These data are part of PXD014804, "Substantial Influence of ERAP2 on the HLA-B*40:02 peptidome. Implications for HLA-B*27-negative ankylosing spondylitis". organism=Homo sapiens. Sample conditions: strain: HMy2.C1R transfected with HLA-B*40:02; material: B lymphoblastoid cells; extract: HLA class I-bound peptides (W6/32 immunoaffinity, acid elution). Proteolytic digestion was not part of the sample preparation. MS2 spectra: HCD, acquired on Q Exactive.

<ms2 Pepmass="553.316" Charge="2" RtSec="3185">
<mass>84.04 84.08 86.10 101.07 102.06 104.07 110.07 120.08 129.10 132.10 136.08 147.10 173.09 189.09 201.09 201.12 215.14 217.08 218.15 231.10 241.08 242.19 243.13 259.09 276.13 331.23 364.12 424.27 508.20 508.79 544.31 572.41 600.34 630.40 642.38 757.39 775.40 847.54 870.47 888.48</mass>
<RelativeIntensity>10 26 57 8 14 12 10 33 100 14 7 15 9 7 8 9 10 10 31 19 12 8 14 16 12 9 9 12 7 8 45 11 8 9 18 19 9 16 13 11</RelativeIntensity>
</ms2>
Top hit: EEFQKILKA - 0.99
Modifications: none
Monoisotopic mass: 1104.6179 Da
Intensity explained: 60%
Cleavages seen: 5 of 8
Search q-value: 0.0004
Protein's organism: Homo sapiens
Observed mass: 1104.617 Da
Peak assignments:
| m/z | ion |
|---|---|
| 218.15 | y2 |
| 331.23 | y3 |
| 572.41 | y5 |
| 847.54 | y7 |
| 424.27 | y7++ |
| 259.09 | b2 |
| 775.40 | b6 |
| 888.48 | b7 |
| 508.79 | b8++ |
| 201.12 | y2-NH3 |
| 241.08 | b2-H2O |
| 757.39 | b6-H2O |
| 870.47 | b7-H2O |
| 102.06 | a1 |
| 231.10 | a2 |
| 544.31 | parent-H2O++ |
| 242.19 | int(KI) |
| 276.13 | int(FQ) |
| 84.04 | Imm-E-H2O |
| 84.08 | Imm-K-NH3 |
| 86.10 | Imm-L/I |
| 101.07 | Imm-Q |
| 120.08 | Imm-F |